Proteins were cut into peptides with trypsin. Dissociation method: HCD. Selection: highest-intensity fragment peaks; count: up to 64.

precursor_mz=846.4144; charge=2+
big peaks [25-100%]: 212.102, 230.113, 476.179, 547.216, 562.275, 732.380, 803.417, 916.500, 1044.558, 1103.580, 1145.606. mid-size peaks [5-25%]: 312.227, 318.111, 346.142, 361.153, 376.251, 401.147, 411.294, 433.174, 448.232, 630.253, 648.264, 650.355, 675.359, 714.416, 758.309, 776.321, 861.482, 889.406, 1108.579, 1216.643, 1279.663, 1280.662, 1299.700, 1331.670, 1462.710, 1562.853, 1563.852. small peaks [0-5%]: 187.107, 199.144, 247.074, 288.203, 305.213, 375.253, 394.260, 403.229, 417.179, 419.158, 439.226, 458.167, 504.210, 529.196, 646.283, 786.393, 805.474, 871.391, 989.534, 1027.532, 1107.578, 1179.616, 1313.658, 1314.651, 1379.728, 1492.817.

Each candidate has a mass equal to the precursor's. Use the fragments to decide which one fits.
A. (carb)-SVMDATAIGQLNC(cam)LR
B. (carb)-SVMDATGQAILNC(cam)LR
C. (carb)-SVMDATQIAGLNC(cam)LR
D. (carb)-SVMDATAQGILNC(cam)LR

Chosen: C ((carb)-SVMDATQIAGLNC(cam)LR). Compare the matched b and y ions: 16 for A, 14 for B, 19 for C and 14 for D.

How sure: firm, 99%
Annotation: 212.102 -> b2-H2O, 230.113 -> b2, 247.074 -> internal MD, 288.203 -> y2, 318.111 -> internal MDA, 346.142 -> internal VMD, 361.153 -> b3, 417.179 -> internal VMDA, 419.158 -> internal MDAT, 448.232 -> y3, 458.167 -> b4-H2O, 476.179 -> b4, 547.216 -> b5, 562.275 -> y4, 630.253 -> b6-H2O, 648.264 -> b6, 675.359 -> y5, 732.380 -> y6, 758.309 -> b7-H2O, 776.321 -> b7, 786.393 -> y7-NH3, 803.417 -> y7, 871.391 -> b8-H2O, 889.406 -> b8, 916.500 -> y8, 1027.532 -> y9-NH3, 1044.558 -> y9, 1145.606 -> y10, 1216.643 -> y11, 1313.658 -> y12-H2O, 1314.651 -> y12-NH3, 1331.670 -> y12, 1462.710 -> y13